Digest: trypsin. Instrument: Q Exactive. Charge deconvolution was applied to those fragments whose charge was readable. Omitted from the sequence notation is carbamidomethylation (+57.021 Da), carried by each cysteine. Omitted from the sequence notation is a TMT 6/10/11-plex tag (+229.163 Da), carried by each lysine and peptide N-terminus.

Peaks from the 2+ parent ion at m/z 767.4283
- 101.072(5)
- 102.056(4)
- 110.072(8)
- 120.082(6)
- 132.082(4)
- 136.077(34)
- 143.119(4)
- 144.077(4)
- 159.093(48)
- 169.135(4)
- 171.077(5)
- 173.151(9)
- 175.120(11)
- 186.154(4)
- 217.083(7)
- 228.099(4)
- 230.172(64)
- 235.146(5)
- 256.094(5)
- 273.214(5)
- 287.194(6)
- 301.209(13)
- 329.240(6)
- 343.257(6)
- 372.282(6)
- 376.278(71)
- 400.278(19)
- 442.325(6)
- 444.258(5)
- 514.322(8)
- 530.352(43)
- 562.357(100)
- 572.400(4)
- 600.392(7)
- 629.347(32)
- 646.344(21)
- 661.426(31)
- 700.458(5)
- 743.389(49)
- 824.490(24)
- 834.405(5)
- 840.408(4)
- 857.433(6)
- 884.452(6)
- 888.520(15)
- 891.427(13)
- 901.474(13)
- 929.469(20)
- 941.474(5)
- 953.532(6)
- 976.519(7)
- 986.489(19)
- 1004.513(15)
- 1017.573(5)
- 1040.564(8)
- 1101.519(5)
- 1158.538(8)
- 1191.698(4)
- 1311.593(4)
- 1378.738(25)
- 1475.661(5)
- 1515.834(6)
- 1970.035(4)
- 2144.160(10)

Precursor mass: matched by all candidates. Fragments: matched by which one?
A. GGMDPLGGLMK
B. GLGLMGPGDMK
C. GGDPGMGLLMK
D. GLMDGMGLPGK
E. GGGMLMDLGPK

D; GLMDGMGLPGK.

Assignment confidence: near certain
Assigned peaks:
376.278,y(1)
230.172,cleaved tag
530.352,y(3)
646.344,b(4)
400.278,b(2)
1004.513,b(8)
888.520,y(7)
891.427,b(7)
976.519,a(8)
287.194,b(1)
372.282,a(2)
834.405,b(6)
700.458,y(5)